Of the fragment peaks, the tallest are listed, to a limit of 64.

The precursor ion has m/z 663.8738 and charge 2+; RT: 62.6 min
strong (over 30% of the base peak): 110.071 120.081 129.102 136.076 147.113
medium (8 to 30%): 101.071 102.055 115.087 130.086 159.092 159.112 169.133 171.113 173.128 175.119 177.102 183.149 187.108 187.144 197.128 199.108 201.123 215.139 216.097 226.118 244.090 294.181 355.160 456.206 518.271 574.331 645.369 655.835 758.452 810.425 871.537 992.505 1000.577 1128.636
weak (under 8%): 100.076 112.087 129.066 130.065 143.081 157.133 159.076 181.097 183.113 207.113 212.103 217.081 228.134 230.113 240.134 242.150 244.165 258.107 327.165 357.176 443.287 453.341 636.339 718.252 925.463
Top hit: TPQEILAAIQSR - near certain, 99%
Chemical formula: C57H99N17O19; Monoisotopic mass: 1325.7303 Da; Share of listed intensity explained: 27%; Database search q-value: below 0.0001
Fragment ions:
101.07 imm(Q)
102.06 imm(E)
112.09 imm(R-NH3)
171.11 a2
175.12 y1
181.10 b2-H2O
199.11 b2
327.17 b3
355.16 int. PQE
456.21 b4
574.33 y5
645.37 y6
758.45 y7
871.54 y8
1000.58 y9
1128.64 y10

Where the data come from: The material is from Drosophila melanogaster. The peptides come from proteins digested with trypsin. For these measurements the instrument was Q Exactive and fragmentation was done by HCD.